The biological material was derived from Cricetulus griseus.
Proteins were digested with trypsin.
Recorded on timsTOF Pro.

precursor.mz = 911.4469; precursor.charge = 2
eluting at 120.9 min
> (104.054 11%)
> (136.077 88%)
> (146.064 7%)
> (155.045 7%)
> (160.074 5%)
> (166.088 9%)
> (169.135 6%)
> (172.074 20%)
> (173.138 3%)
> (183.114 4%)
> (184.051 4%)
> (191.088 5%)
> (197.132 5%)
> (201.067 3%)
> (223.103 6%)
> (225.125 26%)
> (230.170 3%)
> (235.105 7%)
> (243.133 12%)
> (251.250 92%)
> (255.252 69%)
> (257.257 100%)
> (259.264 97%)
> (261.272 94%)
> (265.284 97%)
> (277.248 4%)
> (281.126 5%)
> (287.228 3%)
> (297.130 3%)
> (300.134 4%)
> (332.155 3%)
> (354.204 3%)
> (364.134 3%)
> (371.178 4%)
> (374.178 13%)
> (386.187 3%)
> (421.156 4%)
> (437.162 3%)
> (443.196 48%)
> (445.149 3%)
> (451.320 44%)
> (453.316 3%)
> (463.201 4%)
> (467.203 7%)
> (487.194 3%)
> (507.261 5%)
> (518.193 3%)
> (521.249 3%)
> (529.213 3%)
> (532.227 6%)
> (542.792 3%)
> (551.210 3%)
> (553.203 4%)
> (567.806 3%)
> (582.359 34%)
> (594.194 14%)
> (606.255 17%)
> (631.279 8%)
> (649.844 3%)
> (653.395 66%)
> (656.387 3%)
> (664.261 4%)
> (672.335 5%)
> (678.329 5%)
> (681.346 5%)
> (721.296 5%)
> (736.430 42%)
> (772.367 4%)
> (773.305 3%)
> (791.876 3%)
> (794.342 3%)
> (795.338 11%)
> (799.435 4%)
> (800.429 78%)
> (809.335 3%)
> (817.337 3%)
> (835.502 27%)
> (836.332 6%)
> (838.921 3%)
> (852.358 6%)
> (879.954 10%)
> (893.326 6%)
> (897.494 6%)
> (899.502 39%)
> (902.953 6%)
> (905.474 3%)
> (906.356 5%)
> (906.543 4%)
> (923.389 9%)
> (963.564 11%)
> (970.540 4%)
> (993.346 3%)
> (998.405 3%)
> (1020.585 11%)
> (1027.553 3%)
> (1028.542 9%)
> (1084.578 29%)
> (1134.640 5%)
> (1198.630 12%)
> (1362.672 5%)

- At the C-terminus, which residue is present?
  Lysine, written K.

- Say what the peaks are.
  451.320 -> y1, 582.359 -> y2, 653.395 -> y3, 800.429 -> y4, 899.502 -> y5, 970.540 -> y6, 1027.553 -> y7, 1084.578 -> y8, 542.792 -> y8^2, 1198.630 -> y9, 681.346 -> y10^2, 243.133 -> b2, 374.178 -> b3, 795.338 -> b7, 852.358 -> b8, 923.389 -> b9, 736.430 -> y4-CH4SO, 835.502 -> y5-CH4SO, 906.543 -> y6-CH4SO, 963.564 -> y7-CH4SO, 1020.585 -> y8-CH4SO, 225.125 -> b2-H2O, 443.196 -> b4-H2O, 606.255 -> b5-H2O, 721.296 -> b6-NH3, 906.356 -> b9-NH3, 104.054 -> imm M, 136.077 -> imm Y

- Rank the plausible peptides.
  (ac)-SIMSYNGGAVM(ox)AMK(tmtpro)
ID confidence: secure, 99%

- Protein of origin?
  Proteasome subunit beta (Psmb3, A0A3L7HBQ0), residues 2 to 15.

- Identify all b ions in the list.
  b2, b3, b7, b8 and b9.

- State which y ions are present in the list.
  y1, y2, y3, y4, y5, y6, y7, y8, y9 and y10.